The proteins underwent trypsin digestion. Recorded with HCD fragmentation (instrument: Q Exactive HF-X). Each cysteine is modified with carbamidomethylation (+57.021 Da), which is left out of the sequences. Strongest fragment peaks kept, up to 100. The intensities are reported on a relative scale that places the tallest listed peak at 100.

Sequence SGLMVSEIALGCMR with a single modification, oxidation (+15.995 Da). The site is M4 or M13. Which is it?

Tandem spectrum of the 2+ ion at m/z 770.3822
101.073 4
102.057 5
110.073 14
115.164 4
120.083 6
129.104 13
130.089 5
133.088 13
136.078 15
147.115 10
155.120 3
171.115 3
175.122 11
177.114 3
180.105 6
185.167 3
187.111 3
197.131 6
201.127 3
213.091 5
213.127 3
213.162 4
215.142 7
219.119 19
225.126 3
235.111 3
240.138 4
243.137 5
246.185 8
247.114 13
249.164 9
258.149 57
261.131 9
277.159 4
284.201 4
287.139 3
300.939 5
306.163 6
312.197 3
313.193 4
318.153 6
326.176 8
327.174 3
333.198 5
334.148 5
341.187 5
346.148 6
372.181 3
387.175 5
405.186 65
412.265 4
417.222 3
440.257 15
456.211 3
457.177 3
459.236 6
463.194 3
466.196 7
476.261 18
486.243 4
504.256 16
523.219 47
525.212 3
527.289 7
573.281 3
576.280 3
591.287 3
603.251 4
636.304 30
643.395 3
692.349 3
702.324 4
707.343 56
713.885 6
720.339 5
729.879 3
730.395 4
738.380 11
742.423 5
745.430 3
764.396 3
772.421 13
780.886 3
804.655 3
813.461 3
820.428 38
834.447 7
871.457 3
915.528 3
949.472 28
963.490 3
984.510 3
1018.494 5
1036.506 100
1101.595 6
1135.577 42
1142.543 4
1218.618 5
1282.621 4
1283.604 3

Modification at M4 explains b4 at 405.186, y6 at 707.343 and y9 at 1036.506; modification at M13 does not. The modified residue is M4: SGLM(ox)VSEIALGCMR.

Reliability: 99%
Fragment matches: 102.057 is Imm-E, 171.115 is internal GL, 175.122 is y1, 187.111 is internal VS, 215.142 is internal EI-CO, 219.119 is internal M(ox)V-CO, 225.126 is internal EI-H2O, 240.138 is b3-H2O, 243.137 is internal EI, 247.114 is internal M(ox)V, 258.149 is b3, 261.131 is internal LM(ox), 306.163 is y2, 318.153 is internal GLM(ox), 334.148 is internal M(ox)VS, 341.187 is b4-CH4SO, 387.175 is b4-H2O, 405.186 is b4, 417.222 is internal GLM(ox)V, 440.257 is b5-CH4SO, 463.194 is internal M(ox)VSE, 466.196 is y3, 476.261 is a5, 486.243 is b5-H2O, 504.256 is b5, 523.219 is y4, 527.289 is b6-CH4SO, 573.281 is b6-H2O, 591.287 is b6, 636.304 is y5, 702.324 is b7-H2O, 707.343 is y6, 720.339 is b7, 738.380 is precursor-CH4SO 2+, 820.428 is y7, 949.472 is y8, 1018.494 is y9-H2O, 1036.506 is y9, 1135.577 is y10, 1218.618 is y11-CH4SO, 1282.621 is y11